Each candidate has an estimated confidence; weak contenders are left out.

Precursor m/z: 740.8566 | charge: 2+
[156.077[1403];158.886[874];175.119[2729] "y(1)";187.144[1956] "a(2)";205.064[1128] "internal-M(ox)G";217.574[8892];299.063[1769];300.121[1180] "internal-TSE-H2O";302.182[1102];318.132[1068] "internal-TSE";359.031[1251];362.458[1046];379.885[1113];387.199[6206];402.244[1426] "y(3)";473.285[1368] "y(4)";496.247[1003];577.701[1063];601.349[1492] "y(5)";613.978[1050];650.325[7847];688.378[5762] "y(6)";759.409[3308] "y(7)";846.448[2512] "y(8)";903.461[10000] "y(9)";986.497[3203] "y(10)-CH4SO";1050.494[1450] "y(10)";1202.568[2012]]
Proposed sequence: ITSEM(ox)GSASQANIR [firm, 99%]
Mods: oxidation on M5; Calculated monoisotopic mass: 1479.6988 Da; Mass error: -0.1 ppm; Intensity explained: 51%; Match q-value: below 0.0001; From protein: HEAT repeat-containing protein 1 (HEATR1, Q9H583); Protein positions: 1792-1805; Order not shown by the fragments: I1-E4, N12-I13

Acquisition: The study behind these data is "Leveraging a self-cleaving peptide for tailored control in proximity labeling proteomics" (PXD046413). Sample from Homo sapiens. Experimental condition: material: cells; extract: streptavidin pull-down of biotinylated proteins. The proteins underwent trypsin digestion. Instrument: Q Exactive HF. Note that fragments of known charge are reported as if singly charged.